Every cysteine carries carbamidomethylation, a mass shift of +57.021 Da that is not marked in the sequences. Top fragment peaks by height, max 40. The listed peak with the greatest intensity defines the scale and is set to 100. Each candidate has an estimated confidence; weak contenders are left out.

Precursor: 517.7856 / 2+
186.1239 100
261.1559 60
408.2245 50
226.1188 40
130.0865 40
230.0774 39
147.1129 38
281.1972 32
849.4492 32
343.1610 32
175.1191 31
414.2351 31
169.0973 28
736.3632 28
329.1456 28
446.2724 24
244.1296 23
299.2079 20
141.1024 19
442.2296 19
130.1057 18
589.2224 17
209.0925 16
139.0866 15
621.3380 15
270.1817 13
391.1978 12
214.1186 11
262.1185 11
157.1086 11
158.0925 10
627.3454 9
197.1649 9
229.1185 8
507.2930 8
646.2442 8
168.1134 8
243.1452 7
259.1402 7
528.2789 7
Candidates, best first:
1. GKLDNVFNK (99%)
Modifications: none; Calculated monoisotopic mass: 1033.5556 Da; Error: +1.0 ppm; Bond coverage: 7 of 8; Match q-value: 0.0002; Precursor neutral mass: 1033.557 Da
Peak annotations:
mz,ion
186.12,b2
261.16,y2
408.22,y3
130.09,y1-NH3
230.08,DN internal
147.11,y1
281.20,b3-H2O
849.45,y7
343.16,LDN internal
414.24,b4
169.10,b2-NH3
736.36,y6
329.15,DNV internal
244.13,y2-NH3
299.21,b3
442.23,LDNV internal
621.34,y5
391.20,y3-NH3
214.12,NV internal
262.12,FN internal
627.35,b6
229.12,LD internal
507.29,y4
168.11,b2-H2O
243.15,y2-H2O
528.28,b5

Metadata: Organism(s): Equus caballus. Sample details: material: synovial fluid; health: osteochondrosis; extract: ProteoMiner low-abundance protein enrichment, on-bead tryptic digest. The sample was digested using trypsin. Recorded on Q Exactive.